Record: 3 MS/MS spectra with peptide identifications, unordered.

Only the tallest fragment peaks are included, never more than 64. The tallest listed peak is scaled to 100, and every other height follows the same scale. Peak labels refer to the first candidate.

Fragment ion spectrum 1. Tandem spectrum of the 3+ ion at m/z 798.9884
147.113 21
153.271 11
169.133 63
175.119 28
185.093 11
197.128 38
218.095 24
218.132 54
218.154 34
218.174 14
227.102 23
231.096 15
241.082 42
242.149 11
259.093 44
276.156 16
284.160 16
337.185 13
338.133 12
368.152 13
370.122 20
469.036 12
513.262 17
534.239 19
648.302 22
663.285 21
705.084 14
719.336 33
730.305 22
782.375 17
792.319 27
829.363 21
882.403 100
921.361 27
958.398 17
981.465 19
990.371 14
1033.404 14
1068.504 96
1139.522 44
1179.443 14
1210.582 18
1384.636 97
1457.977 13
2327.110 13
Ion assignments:
- 147.113: y1
- 276.156: y2
- 534.239: y4
- 663.285: y5
- 730.305: b6
- 792.319: y6
- 829.363: b7
- 921.361: y7
- 1033.404: y8-NH3
- 1179.443: y9
Candidates, best first:
1. MKDEPEVEEEEEEEEEEEK (firm)
Formula: C96H147N21O48S | Bond coverage: 9 of 18 | Source protein: Kanadaptin (SLC4A1AP, Q9BWU0) | Location: 587-605

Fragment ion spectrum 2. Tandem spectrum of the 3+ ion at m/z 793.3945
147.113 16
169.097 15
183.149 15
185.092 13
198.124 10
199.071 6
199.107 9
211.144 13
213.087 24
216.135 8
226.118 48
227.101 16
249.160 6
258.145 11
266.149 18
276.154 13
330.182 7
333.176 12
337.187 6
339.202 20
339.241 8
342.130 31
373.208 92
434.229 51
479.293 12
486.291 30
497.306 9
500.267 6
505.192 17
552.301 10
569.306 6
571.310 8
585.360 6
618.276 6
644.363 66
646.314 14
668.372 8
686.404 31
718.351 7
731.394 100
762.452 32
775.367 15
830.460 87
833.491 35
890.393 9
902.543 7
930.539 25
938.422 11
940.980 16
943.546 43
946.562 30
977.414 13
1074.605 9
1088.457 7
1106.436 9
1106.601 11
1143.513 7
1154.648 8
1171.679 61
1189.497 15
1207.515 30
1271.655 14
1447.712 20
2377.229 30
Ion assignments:
- 147.113: y1
- 258.145: y2-H2O
- 276.154: y2
- 339.202: internal PQL
- 373.208: y3
- 486.291: y4
- 500.267: b4
- 571.310: b5
- 585.360: y5
- 686.404: y6
- 718.351: b6
- 833.491: y7
- 890.393: b8
- 938.422: b17-NH3^2
- 946.562: y8
- 977.414: b9
- 1074.605: y9
- 1088.457: b10-H2O
- 1143.513: b11-CH4SO
- 1154.648: y10-NH3
- 1171.679: y10
- 1189.497: b11-H2O
- 1207.515: b11
Candidates, best first:
1. KIEEAM(ox)DGSETPQLFTVLPEK (firm)
Formula: C104H168N24O37S | Bond coverage: 15 of 20 | Source protein: Splicing factor 3B subunit 2 (SF3B2, Q13435) | Location: 770-790

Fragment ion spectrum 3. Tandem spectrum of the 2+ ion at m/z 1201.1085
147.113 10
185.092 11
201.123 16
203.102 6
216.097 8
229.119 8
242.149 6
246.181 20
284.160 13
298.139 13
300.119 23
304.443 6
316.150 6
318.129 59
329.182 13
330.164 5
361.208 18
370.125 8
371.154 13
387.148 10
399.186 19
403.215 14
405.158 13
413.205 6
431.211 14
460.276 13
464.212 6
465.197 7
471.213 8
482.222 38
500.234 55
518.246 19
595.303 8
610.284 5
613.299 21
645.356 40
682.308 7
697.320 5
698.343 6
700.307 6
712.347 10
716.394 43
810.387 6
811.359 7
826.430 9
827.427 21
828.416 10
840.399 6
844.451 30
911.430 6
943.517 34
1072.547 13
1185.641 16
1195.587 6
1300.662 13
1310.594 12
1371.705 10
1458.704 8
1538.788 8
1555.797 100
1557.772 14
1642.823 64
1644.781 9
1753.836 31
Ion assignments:
- 147.113: y1
- 185.092: b2-H2O
- 201.123: internal LS
- 203.102: b2
- 216.097: internal QS
- 229.119: internal DL
- 242.149: internal IQ
- 246.181: y2
- 298.139: internal DLS-H2O
- 300.119: b3-H2O
- 316.150: internal DLS
- 318.129: b3
- 329.182: internal SIQ
- 330.164: internal TDL
- 361.208: y3
- 371.154: internal PSAD
- 403.215: a4
- 413.205: b4-H2O
- 431.211: b4
- 460.276: y4
- 500.234: b5-H2O
- 518.246: b5
- 645.356: y6
- 716.394: y7
- 826.430: y8-H2O
- 827.427: y8-NH3
- 828.416: b8-H2O
- 844.451: y8
- 943.517: y9
- 1185.641: y11
- 1300.662: y12
- 1371.705: y13
- 1458.704: b14
- 1555.797: y15
- 1557.772: b15
- 1642.823: y16
Candidates, best first:
1. TTDLSIQSPSADLEVQAGQVDVK (firm)
Formula: C101H169N27O40 | Bond coverage: 17 of 22 | Source protein: Protein AHNAK2 (AHNAK2, Q8IVF2) | Location: 4178-4200

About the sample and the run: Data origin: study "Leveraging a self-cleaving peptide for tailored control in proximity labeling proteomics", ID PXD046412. The sample was prepared from Homo sapiens. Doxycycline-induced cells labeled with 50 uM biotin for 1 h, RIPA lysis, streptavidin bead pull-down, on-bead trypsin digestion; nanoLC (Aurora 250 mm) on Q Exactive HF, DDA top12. Sample details: material: cells; extract: streptavidin pull-down of biotinylated proteins. The peptides come from proteins digested with trypsin. Spectra from Q Exactive HF. Peaks come from MaxQuant's processed lists, in which most multiply charged fragments are given as 1+.